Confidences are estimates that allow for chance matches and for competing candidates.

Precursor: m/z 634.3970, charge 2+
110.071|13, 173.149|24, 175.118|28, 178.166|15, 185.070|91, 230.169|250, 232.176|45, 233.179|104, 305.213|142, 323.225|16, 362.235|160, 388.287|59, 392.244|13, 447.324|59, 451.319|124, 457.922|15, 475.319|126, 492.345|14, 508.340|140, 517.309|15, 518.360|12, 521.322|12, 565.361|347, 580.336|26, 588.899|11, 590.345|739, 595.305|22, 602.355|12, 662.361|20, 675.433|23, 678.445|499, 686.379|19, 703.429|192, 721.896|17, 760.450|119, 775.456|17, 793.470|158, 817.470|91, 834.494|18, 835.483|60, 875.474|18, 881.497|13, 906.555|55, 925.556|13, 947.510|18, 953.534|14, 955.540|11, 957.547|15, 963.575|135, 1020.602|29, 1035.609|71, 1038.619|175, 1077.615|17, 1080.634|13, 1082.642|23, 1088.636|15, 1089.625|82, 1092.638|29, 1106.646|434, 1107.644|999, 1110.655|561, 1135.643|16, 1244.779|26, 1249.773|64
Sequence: (tmtpro)-GLDLGGK(tmtpro) (prob. 99%)
PTMs: a TMTpro tag on the N-terminus and a TMTpro tag on K7; Elemental formula: C44[13C]14H100N10[15N]4O16; Calculated mass: 1266.7793 Da; Matched intensity: 45%; Bond coverage: 6 of 6; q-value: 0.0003; Measured neutral mass: 1266.779 Da
Fragment ions: {"y1": 451.319, "y2": 508.340, "y3": 565.361, "y4": 678.445, "y5": 793.470, "y6": 906.555, "b1": 362.235, "b2": 475.319, "b3": 590.345, "b4": 703.429, "b5": 760.450, "b6": 817.470, "y5-H2O": 775.456, "a2": 447.324, "a4": 675.433, "cleaved tag": 305.213}

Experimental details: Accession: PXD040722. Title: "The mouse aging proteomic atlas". Derived from Mus musculus. Experimental condition: strain: C57BL/6J; genotype: wild type; mixed in run: ages 6, 15, 24 and 30 months. Proteolysis was carried out with trypsin. Measured on Orbitrap Fusion Lumos.